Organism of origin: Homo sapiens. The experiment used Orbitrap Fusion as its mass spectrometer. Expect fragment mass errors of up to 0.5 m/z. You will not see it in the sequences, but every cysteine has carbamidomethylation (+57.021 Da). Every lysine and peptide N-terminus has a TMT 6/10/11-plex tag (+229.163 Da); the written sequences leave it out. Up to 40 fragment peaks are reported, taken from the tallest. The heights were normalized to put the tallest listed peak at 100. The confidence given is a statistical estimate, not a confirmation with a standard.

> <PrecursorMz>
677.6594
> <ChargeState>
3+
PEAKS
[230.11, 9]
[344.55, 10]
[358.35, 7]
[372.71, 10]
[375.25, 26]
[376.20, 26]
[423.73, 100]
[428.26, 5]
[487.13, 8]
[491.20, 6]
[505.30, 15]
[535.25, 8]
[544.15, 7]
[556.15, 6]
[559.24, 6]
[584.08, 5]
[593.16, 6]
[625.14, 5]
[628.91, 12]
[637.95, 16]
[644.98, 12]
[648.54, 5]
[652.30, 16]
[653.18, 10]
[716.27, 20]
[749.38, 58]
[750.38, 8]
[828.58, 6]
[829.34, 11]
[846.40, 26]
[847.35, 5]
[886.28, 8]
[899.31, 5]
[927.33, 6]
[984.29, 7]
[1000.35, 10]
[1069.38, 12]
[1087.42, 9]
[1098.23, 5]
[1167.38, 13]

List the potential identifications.
QES[+79.9663]CLGNSPPFEK, confident, 99%

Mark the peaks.
y1 +K = 376.20, y2 +E = 505.30, y3 +F = 652.30, y4 +P = 749.38, y4^2 = 375.25, y5 +P = 846.40, y5^2 = 423.73, b2 +QE = 487.13, b5 +S[+79.9663]CL = 927.33, b6 +G = 984.29, b3-H3PO4 = 556.15, b4-H3PO4 = 716.27, b5-H3PO4 = 829.34, b6-H3PO4 = 886.28, b7-H3PO4 = 1000.35, b8-H3PO4 = 1087.42, b8-H2O = 1167.38, b8-H2O^2 = 584.08, a5 = 899.31, precursor-H3PO4^3 = 644.98, y4 iso1 = 750.38, y5 iso1 = 847.35

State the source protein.
Poly(ADP-ribose) glycohydrolase (PARG, Q86W56), residues 284 to 296.

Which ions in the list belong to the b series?
b2, b5 and b6.

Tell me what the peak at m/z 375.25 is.
m/z 375.25: y4^2, the last 4 residues (PFEK), charge 2+.

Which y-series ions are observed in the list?
y1, y2, y3, y4 and y5.